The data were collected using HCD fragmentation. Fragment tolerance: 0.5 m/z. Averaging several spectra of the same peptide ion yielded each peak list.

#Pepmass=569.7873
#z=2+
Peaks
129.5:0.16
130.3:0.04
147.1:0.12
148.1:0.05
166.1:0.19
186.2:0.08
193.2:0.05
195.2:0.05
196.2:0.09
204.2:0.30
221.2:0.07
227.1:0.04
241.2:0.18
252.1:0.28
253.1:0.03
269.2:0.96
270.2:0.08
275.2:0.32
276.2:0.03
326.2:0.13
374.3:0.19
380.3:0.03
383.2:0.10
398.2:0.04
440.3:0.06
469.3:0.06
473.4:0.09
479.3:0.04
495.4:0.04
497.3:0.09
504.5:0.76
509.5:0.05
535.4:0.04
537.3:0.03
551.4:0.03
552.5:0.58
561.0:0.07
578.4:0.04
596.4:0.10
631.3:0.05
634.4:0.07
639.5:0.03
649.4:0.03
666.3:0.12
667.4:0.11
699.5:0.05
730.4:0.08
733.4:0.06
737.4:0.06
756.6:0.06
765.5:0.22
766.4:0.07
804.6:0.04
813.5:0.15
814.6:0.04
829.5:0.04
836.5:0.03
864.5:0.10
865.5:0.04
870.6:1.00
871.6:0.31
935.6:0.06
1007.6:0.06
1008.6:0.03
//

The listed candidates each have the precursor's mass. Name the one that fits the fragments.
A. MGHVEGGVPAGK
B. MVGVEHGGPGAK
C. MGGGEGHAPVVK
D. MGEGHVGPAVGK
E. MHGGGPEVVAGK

MHGGGPEVVAGK (E). The b and y ions that match come to 9 for A, 5 for B, 4 for C, 9 for D and 20 for E.

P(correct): 0.99
Labelled peaks: y1 = 147.1, y2-18 = 186.2, y2 = 204.2, a2 = 241.2, b2-17 = 252.1, b2 = 269.2, y3 = 275.2, b3 = 326.2, y4 = 374.3, b4 = 383.2, b5 = 440.3, y5 = 473.4, y11^2+ = 504.5, b6 = 537.3, precursor-18^2+ = 561.0, b7 = 666.3, y7 = 699.5, a8 = 737.4, y8 = 756.6, b8 = 765.5, b8 iso1 = 766.4, y9 = 813.5, y9 iso1 = 814.6, a9 = 836.5, b9 = 864.5, b9 iso1 = 865.5, y10 = 870.6, y10 iso1 = 871.6, b10 = 935.6, y11 = 1007.6, y11 iso1 = 1008.6